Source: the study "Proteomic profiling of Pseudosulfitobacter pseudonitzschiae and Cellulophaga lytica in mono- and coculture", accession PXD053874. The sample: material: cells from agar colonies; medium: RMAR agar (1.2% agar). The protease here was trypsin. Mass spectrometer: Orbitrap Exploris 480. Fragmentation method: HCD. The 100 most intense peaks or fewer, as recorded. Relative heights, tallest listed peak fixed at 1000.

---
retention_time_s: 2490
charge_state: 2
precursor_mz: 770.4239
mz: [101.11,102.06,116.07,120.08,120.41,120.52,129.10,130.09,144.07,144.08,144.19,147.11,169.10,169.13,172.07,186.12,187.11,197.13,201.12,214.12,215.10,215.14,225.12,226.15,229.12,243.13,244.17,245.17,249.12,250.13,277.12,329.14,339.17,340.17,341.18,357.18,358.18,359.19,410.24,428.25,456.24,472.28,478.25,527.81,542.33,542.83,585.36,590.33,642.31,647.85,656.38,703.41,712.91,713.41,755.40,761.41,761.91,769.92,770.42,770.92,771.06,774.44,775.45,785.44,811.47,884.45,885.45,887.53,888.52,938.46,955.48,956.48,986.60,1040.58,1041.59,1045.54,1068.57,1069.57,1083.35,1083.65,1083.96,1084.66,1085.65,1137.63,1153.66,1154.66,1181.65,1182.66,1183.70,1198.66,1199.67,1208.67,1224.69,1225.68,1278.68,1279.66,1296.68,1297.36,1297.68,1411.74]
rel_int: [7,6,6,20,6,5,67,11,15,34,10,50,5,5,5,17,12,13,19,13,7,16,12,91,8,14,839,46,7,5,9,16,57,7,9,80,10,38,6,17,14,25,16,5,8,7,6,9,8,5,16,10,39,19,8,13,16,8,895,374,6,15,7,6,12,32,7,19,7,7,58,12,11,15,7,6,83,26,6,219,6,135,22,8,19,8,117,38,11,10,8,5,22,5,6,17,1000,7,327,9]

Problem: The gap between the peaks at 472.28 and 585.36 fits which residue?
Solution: Taking the difference yields 113.08, in agreement with leucine or isoleucine (L/I), residue mass 113.08.

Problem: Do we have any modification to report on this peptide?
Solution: No modification to report.

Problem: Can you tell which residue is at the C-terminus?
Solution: It is lysine (K).

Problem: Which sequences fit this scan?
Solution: DIQERIEAILDPK [99%]

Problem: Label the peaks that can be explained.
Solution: [(1296.68, "b11"), (770.42, "prec++"), (244.17, "y2"), (770.92, "prec++ 13C"), (1297.68, "b11 13C"), (1181.65, "b10"), (226.15, "y2-H2O"), (1068.57, "b9"), (357.18, "b3"), (129.10, "y1-H2O"), (955.48, "b8"), (339.17, "b3-H2O"), (147.11, "y1"), (245.17, "y2 13C"), (712.91, "y12++"), (1182.66, "b10 13C"), (359.19, "y3"), (884.45, "b7"), (1069.57, "b9 13C"), (472.28, "y4"), (201.12, "a2"), (713.41, "y12++ 13C"), (1153.66, "a10"), (1279.66, "b11-NH3"), (761.91, "prec-NH3++"), (478.25, "b8++"), (1040.58, "a9"), (130.09, "y1-NH3"), (358.18, "b3 13C"), (341.18, "y3-H2O"), (755.40, "b6"), (229.12, "b2"), (1154.66, "a10 13C"), (885.45, "b7 13C"), (101.11, "immonium K"), (340.17, "b3-H2O 13C"), (938.46, "b8-NH3"), (1041.59, "a9 13C"), (585.36, "y5"), (102.06, "immonium E"), (1278.68, "b11-H2O"), (785.44, "y7"), (527.81, "y9++")]
Likely also present: ELNVPVIALSQLSR, charge 2, m/z 769.95; its peaks: b2 243.13, b4 456.24, y5 590.33, y6 703.41, y7 774.44, y8 887.53, y9 986.60, y10 1083.65